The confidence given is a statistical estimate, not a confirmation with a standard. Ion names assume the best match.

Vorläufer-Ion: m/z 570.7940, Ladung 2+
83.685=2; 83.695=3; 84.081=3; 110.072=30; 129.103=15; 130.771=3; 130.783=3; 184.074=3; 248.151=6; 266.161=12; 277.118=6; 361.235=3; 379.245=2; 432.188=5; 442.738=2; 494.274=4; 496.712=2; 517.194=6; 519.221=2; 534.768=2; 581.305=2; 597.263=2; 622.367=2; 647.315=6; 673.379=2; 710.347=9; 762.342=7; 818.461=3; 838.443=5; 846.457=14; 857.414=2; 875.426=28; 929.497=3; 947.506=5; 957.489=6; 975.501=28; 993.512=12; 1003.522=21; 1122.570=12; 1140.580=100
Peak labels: 84.081 = imm K-NH3, 110.072 = imm H, 248.151 = b2-H2O, 266.161 = b2, 277.118 = y2-H2O, 361.235 = b3-H2O, 379.245 = b3, 432.188 = y3, 494.274 = b4, 519.221 = y4, 622.367 = b5, 647.315 = y5, 762.342 = y6, 818.461 = a7, 846.457 = b7, 857.414 = y7-H2O, 875.426 = y7, 947.506 = a8, 957.489 = b8-H2O, 975.501 = b8, 1003.522 = y8, 1140.580 = precursor
Proposed sequence: HKIDKSHEF (99%)
Monoisotopic mass: 1139.5724 Da | Precursor mass error: +1.0 ppm | Bonds covered: 8 of 8 | Protein match: BRISC and BRCA1-A complex member 1 (BABAM1, Q9NWV8) | Protein positions: 136-144 | Neutral mass: 1139.573 Da | Order not shown by the fragments: none

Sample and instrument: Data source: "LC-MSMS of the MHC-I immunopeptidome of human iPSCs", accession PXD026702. The sample analysed here came from Homo sapiens. Digestion protocol: none (no protease). Instrument for these spectra: Q Exactive HF.